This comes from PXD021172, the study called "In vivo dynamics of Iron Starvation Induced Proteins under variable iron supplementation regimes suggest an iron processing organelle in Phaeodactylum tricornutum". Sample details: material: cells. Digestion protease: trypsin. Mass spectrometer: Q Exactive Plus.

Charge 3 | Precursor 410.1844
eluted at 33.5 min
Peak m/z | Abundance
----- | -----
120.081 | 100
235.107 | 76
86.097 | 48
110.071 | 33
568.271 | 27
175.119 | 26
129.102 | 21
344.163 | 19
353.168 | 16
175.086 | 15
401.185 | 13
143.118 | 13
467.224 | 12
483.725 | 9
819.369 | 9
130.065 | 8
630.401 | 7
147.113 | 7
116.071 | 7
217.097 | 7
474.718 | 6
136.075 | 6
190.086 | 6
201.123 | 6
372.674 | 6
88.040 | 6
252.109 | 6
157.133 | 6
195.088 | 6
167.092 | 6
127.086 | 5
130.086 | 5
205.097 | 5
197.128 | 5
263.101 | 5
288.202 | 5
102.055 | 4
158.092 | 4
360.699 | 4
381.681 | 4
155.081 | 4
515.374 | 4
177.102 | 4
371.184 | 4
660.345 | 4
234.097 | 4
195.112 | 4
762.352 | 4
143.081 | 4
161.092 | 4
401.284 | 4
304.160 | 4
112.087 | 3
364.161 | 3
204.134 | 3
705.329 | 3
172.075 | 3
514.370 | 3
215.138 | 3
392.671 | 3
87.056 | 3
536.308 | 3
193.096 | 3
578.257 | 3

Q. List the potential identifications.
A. DFFGGHTYER (near certain)

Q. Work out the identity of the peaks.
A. 120.081 -> imm F; 235.107 -> a2; 110.071 -> imm H; 568.271 -> y4; 175.119 -> y1; 344.163 -> y5-H2O(2+); 353.168 -> y5(2+); 401.185 -> y7-H2O(2+); 467.224 -> y3; 483.725 -> y8(2+); 819.369 -> y7; 474.718 -> y8-H2O(2+); 136.075 -> imm Y; 372.674 -> y6-H2O(2+); 88.040 -> a1; 252.109 -> GGH internal; 195.088 -> GH internal; 167.092 -> GH-CO internal; 205.097 -> FG internal; 263.101 -> b2; 102.055 -> imm E; 158.092 -> y1-NH3; 381.681 -> y6(2+); 177.102 -> FG-CO internal; 762.352 -> y6; 304.160 -> y2; 112.087 -> imm R-NH3; 705.329 -> y5

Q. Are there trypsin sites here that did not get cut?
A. None present.